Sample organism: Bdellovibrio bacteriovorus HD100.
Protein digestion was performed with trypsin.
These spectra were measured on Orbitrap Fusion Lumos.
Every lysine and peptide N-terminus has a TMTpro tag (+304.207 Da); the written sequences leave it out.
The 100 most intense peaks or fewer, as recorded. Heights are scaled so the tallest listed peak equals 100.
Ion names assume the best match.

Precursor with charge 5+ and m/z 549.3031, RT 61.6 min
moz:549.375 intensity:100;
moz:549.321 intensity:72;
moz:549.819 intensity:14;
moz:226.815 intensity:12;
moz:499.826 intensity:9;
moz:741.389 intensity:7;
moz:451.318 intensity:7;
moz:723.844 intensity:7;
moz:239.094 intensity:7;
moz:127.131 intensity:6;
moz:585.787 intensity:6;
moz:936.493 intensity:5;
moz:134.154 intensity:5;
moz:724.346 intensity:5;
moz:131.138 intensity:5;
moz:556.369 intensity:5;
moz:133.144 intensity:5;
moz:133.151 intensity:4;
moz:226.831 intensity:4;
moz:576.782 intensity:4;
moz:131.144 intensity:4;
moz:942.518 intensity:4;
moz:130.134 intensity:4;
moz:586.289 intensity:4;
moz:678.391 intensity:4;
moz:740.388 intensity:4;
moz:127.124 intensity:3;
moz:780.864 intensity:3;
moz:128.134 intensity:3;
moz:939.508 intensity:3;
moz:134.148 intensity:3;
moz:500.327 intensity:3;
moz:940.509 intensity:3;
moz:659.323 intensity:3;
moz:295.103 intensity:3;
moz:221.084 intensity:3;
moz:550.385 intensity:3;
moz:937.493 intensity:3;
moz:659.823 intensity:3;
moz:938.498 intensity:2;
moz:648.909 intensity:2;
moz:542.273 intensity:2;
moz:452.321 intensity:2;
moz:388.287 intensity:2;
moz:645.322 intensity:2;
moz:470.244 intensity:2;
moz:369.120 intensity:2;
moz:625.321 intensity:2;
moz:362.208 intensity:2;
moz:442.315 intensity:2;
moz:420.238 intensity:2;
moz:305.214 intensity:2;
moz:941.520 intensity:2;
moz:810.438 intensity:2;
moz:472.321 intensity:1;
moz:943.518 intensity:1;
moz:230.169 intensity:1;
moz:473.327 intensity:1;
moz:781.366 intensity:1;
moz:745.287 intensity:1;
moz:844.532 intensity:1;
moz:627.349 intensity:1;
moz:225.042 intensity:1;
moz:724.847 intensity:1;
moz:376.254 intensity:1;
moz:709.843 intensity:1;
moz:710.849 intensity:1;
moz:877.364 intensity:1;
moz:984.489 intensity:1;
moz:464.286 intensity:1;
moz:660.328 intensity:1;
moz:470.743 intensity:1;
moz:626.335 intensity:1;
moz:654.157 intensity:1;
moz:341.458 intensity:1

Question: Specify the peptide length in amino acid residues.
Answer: 16 residues in total.

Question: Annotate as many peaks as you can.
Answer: 451.318 (y1 +K); 442.315 (y2^2+ +K); 499.826 (y3^2+ +D); 556.369 (y4^2+ +I); 648.909 (y6^2+ +NA); 362.208 (b3^2+ +RFD); 470.244 (b5^2+ +TD); 542.273 (b7^2+ +SG); 585.787 (b8^2+ +S); 659.323 (b9^2+ +F); 723.844 (b10^2+ +E); 780.864 (b11^2+ +N); 576.782 (b8-H2O^2+); 305.214 (cleaved tag); 127.124 (tag reporter); 127.131 (tag reporter); 128.134 (tag reporter); 130.134 (tag reporter); 131.138 (tag reporter); 131.144 (tag reporter); 133.144 (tag reporter); 133.151 (tag reporter); 134.148 (tag reporter); 134.154 (tag reporter); 452.321 (y1 iso1); 470.743 (b5^2+ iso1); 500.327 (y3^2+ iso1); 586.289 (b8^2+ iso1); 659.823 (b9^2+ iso1); 660.328 (b9^2+ iso2); 724.346 (b10^2+ iso1); 724.847 (b10^2+ iso2); 781.366 (b11^2+ iso1)

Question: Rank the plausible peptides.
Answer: RFDTDSGSFENAIDKK, almost certain, 99%